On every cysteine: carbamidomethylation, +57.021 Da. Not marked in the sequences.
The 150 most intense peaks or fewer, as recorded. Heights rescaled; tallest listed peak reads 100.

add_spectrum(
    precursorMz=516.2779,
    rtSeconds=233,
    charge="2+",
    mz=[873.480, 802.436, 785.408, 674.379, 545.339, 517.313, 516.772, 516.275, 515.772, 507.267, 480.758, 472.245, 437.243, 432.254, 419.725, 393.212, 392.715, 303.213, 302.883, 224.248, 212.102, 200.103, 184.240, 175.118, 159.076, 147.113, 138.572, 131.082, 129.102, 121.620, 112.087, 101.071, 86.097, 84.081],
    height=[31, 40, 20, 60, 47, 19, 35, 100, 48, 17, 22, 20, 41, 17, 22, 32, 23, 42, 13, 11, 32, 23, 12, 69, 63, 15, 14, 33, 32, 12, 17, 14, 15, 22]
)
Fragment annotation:
m/z 175.118: y1
m/z 303.213: y2
m/z 432.254: y3
m/z 545.339: y4
m/z 674.379: y5
m/z 802.436: y6
m/z 873.480: y7
m/z 437.243: y7 2+
m/z 480.758: y8 2+
m/z 159.076: b2
m/z 785.408: y6-NH3
m/z 392.715: y6-H2O 2+
m/z 393.212: y6-NH3 2+
m/z 472.245: y8-NH3 2+
m/z 212.102: b3-H2O
m/z 131.082: a2
m/z 507.267: prec-H2O 2+
m/z 516.275: prec 2+
m/z 200.103: int. AQ
m/z 84.081: K-NH3 immonium
m/z 86.097: L/I immonium
m/z 101.071: Q immonium
m/z 112.087: R-NH3 immonium
m/z 516.772: prec 2+ 13C
Best candidate: ASAQEIEKR
Confidence: 0.99
Elemental formula: C42H74N14O16
Mass error: +0.5 ppm
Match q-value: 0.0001
Neutral mass: 1030.541 Da

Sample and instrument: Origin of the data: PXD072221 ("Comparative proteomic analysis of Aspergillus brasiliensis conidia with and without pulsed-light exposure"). The sample was obtained from Aspergillus brasiliensis CBS 101740. Experimental condition: strain: CBS 101740; material: conidia; treatment: pulsed light; dose: 1.24 J/cm2. The digesting enzyme was trypsin. The experiment used Q Exactive HF as its mass spectrometer.